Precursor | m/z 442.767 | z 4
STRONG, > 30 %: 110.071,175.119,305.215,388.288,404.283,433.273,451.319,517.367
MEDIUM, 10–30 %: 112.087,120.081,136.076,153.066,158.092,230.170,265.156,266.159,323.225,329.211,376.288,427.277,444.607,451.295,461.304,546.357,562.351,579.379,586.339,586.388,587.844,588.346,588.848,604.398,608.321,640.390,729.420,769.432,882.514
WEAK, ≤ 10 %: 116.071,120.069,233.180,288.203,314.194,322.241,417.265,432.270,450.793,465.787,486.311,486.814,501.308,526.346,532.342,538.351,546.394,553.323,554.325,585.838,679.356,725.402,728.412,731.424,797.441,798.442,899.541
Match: [TMTpro]-YK[TMTpro]APFHQLR - 0.95
Elemental formula: C71[13C]14H132N18[15N]4O18; Theoretical neutral mass: 1767.0441 Da; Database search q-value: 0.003; Precursor neutral mass: 1767.039 Da; Order not fixed by the main ion series: Y1-K2, P4-F5, H6-Q7
Identified fragments: y1 = 175.119, y2 = 288.203, y4 = 553.323, y6 = 797.441, b2++ = 450.793, b3++ = 486.311, y1-NH3 = 158.092, Imm-H = 110.071, Imm-R-NH3 = 112.087, Imm-F = 120.081, Imm-Y = 136.076, cleaved tag = 305.215

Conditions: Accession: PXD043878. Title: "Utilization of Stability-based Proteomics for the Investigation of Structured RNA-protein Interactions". The sample comes from Homo sapiens. Sample conditions: strain: LNCaP; material: nuclear lysate. The peptides come from proteins digested with trypsin. Instrument and fragmentation method: Orbitrap Exploris 480, HCD.